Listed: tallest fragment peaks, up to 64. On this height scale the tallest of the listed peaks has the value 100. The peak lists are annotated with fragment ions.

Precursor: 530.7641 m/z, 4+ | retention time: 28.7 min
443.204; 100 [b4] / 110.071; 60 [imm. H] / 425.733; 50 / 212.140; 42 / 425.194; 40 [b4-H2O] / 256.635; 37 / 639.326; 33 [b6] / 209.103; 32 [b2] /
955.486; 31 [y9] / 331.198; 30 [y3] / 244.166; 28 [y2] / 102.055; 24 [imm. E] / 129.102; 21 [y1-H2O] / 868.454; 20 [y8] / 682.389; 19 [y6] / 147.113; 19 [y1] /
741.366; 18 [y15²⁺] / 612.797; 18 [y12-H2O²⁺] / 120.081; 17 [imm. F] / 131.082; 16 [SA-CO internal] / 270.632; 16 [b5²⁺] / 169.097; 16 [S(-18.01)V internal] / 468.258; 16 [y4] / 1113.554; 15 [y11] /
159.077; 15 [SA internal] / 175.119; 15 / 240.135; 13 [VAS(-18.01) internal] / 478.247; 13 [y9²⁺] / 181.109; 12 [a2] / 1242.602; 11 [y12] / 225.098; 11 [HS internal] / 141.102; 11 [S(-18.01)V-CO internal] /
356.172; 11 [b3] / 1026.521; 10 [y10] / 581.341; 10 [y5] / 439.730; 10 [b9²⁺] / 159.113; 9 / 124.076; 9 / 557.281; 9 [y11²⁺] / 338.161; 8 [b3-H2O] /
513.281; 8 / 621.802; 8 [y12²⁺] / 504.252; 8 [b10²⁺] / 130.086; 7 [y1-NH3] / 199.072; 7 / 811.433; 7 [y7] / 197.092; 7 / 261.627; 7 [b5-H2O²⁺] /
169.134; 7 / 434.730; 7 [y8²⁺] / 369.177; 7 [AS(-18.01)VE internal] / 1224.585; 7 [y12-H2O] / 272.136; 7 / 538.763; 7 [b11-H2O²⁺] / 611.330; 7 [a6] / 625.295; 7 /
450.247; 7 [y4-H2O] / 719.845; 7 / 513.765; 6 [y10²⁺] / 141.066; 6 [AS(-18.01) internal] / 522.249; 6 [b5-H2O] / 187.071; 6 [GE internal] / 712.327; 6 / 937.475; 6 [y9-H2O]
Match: HAFSPVAS(-18.01)VESASGETLHSPK, probability 85%
Mods: dehydration on S8 | Elemental formula: C93H142N26O31 | Mass error: -2.9 ppm | Intensity explained: 79% | Bonds covered: 17 of 20 | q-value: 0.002 | Protein: Alpha-2-HS-glycoprotein (Ahsg, P29699) | Taxon: Mus musculus | Observed mass: 2119.027 Da

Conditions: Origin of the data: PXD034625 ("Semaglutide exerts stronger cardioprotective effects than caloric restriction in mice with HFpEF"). Organism: Mus musculus. Sample details: material: blood plasma. Digestion protease: trypsin. Fragmentation by HCD.